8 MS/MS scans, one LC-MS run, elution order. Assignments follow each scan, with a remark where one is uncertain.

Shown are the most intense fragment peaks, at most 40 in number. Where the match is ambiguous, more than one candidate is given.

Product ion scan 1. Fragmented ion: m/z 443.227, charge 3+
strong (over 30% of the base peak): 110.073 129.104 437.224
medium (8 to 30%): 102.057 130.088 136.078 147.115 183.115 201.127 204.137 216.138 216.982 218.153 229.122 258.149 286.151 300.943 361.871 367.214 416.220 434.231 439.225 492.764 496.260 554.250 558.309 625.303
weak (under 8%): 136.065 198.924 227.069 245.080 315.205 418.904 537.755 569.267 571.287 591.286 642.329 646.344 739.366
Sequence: EDVKDVAHSEAK [0.99]
Modified residues: none; Bond coverage: 7 of 11; Precursor neutral mass: 1326.659 Da
What each peak is: 102.057 (a(1)+) | 110.073 (imm H) | 129.104 (y(1)-H2O+) | 130.088 (y(1)-NH3+) | 147.115 (y(1)+) | 201.127 (y(2)-NH3+) | 218.153 (y(2)+) | 227.069 (b(2)-H2O+) | 245.080 (b(2)+) | 286.151 (y(5)++) | 361.871 (y(10)+++) | 416.220 (y(4)-H2O+) | 434.231 (y(4)+) | 437.224 (precursor-H2O+++) | 492.764 (y(9)++) | 569.267 (b(5)-H2O+) | 571.287 (y(5)+) | 591.286 (b(11)++) | 625.303 (y(6)-NH3+) | 642.329 (y(6)+) | 739.366 (b(7)-H2O+)

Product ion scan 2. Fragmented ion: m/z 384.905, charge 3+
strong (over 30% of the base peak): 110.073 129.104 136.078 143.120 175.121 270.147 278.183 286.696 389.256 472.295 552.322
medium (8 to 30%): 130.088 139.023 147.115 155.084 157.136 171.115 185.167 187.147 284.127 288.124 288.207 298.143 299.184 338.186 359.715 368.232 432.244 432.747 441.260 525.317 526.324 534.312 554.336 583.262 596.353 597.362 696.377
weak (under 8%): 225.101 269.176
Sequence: KKETLYTIR selected as M+1 [0.99]
Modified residues: none; Bond coverage: 5 of 8; Protein's organism: Brochothrix thermosphacta; Precursor neutral mass: 1151.693 Da (M+1 peak)
What each peak is: 129.104 (b(2)++) | 136.078 (imm Y) | 175.121 (y(1)+) | 288.207 (y(2)+) | 368.232 (b(3)-H2O+) | 389.256 (y(3)+) | 432.747 (b(7)++) | 534.312 (y(4)-H2O+) | 552.322 (y(4)+)

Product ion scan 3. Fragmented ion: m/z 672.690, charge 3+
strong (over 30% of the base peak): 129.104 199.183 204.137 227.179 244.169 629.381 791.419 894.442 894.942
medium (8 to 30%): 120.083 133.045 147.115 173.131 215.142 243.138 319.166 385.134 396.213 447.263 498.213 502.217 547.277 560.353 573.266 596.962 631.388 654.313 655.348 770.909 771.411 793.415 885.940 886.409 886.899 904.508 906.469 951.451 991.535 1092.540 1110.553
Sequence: IISC(cam)HIGNGASIC(cam)AIKDGK selected as M+2 [0.99]
Modified residues: carbamidomethylation on C4 and carbamidomethylation on C13; Bond coverage: 11 of 18; Protein's organism: Brochothrix thermosphacta; Precursor neutral mass: 2015.048 Da (M+2 peak)
What each peak is: 129.104 (y(1)-H2O+) | 133.045 (imm C(cam)) | 147.115 (y(1)+) | 199.183 (a(2)+) | 204.137 (y(2)+) | 227.179 (b(2)+) | 319.166 (y(3)+) | 385.134 (internal-SC(cam)H) | 396.213 (y(7)++) | 447.263 (y(4)+) | 560.353 (y(5)+) | 631.388 (y(6)+) | 770.909 (y(15)++) | 771.411 (y(15)++ M+1) | 791.419 (y(7)+) | 894.442 (y(17)++) | 894.942 (y(17)++ M+1) | 904.508 (y(8)+) | 991.535 (y(9)+) | 1092.540 (b(11)-H2O+) | 1110.553 (b(11)+)

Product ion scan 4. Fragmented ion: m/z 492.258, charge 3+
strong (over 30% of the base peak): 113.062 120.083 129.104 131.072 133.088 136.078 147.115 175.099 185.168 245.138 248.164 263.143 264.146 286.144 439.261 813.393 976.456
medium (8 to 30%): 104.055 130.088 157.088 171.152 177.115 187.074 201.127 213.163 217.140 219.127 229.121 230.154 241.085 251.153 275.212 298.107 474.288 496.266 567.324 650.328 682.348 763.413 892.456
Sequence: LVADVYMDYEKK selected as M+1 [0.99]
Modified residues: none; Bond coverage: 7 of 11; Protein's organism: Brochothrix thermosphacta; Precursor neutral mass: 1473.752 Da (M+1 peak)
What each peak is: 104.055 (imm M) | 129.104 (y(1)-H2O+) | 130.088 (y(1)-NH3+) | 136.078 (imm Y) | 147.115 (y(1)+) | 185.168 (a(2)+) | 213.163 (b(2)+) | 275.212 (y(2)+) | 286.144 (internal-VAD) | 567.324 (y(4)+) | 682.348 (y(5)+) | 813.393 (y(6)+) | 976.456 (y(7)+)

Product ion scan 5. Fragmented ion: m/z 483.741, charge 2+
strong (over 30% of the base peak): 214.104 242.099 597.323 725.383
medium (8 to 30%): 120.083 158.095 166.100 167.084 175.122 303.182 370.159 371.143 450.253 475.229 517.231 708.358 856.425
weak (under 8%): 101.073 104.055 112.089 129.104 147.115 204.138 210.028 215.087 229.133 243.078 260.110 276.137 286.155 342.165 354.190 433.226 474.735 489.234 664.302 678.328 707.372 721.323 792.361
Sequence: VSNDTFQR [0.35]; another sequence or form [0.65]
Precursor neutral mass: 965.467 Da
What each peak is: 101.073 (imm Q) | 112.089 (imm R-NH3) | 120.083 (imm F) | 158.095 (y(1)-NH3+) | 175.122 (y(1)+) | 286.155 (y(2)-NH3+) | 303.182 (y(2)+) | 433.226 (y(3)-NH3+) | 450.253 (y(3)+) | 474.735 (precursor-H2O++) | 475.229 (precursor-NH3++) | 489.234 (a(5)+) | 517.231 (b(5)+) | 664.302 (b(6)+) | 792.361 (b(7)+)

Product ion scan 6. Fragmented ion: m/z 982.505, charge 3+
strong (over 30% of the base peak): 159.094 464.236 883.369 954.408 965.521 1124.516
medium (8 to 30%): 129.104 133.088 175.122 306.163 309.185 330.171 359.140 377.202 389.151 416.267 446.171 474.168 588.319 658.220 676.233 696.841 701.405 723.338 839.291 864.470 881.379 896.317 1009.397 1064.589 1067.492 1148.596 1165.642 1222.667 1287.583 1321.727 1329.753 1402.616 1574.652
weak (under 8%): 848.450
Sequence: KQISNYQADMNVTEVGTVTYIGDGIAR selected as M+2 [0.90]
Modified residues: none; Bond coverage: 11 of 26; Protein's organism: Brochothrix thermosphacta; Precursor neutral mass: 2944.493 Da (M+2 peak)
What each peak is: 175.122 (y(1)+) | 330.171 (internal-VTE) | 416.267 (y(4)+) | 588.319 (y(6)+) | 696.841 (b(12)++) | 701.405 (y(7)+) | 864.470 (y(8)+) | 965.521 (y(9)+) | 1064.589 (y(10)+) | 1165.642 (y(11)+) | 1222.667 (y(12)+) | 1321.727 (y(13)+)

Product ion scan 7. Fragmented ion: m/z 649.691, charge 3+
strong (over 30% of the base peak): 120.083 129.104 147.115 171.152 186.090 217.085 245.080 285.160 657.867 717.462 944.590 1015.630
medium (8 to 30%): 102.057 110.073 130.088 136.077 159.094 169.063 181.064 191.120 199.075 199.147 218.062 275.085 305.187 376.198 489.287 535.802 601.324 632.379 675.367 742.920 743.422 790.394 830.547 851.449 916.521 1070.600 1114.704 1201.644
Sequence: VVNLHHLTELDWLSNR selected as M+1 [0.85]; another sequence or form [0.15]
Modified residues: none; Bond coverage: 5 of 15; Protein's organism: Brochothrix thermosphacta; Precursor neutral mass: 1946.051 Da (M+1 peak)
What each peak is: 102.057 (imm E) | 110.073 (imm H) | 159.094 (imm W) | 171.152 (a(2)+) | 199.147 (b(2)+) | 376.198 (y(3)+) | 489.287 (y(4)+) | 675.367 (y(5)+) | 790.394 (y(6)+)

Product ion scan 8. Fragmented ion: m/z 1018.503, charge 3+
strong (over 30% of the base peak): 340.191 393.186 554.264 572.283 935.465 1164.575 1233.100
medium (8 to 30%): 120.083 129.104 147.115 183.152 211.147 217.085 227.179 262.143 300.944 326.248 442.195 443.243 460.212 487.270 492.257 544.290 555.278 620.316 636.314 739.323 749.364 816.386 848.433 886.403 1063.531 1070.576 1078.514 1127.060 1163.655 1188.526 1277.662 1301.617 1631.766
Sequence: MTPLEP(ox)PTEDQAFSSQLTQSVEQVMDK selected as M+1 [0.40]; MTPLEPP(ox)TEDQAFSSQLTQSVEQVMDK selected as M+1 [0.40]; another sequence or form [0.20]
The site of the modification is ambiguous.
Protein's organism: Brochothrix thermosphacta; Precursor neutral mass: 3052.487 Da (M+1 peak)
What each peak is for the leading candidate: 120.083 (imm F) | 129.104 (y(1)-H2O+) | 147.115 (y(1)+) | 183.152 (internal-PL-CO) | 211.147 (internal-PL) | 262.143 (y(2)+) | 340.191 (internal-PLE) | 393.186 (y(3)+) | 443.243 (b(4)+) | 492.257 (y(4)+) | 544.290 (a(5)+) | 572.283 (b(5)+) | 620.316 (y(5)+) | 749.364 (y(6)+) | 848.433 (y(7)+) | 935.465 (y(8)+) | 1063.531 (y(9)+) | 1164.575 (y(10)+) | 1277.662 (y(11)+)

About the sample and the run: The sample: material: bacterial cells; medium: meat simulation medium; time: exponential growth phase. Proteins were subjected to digestion with trypsin. For these measurements the instrument was Q Exactive HF-X and fragmentation was done by HCD.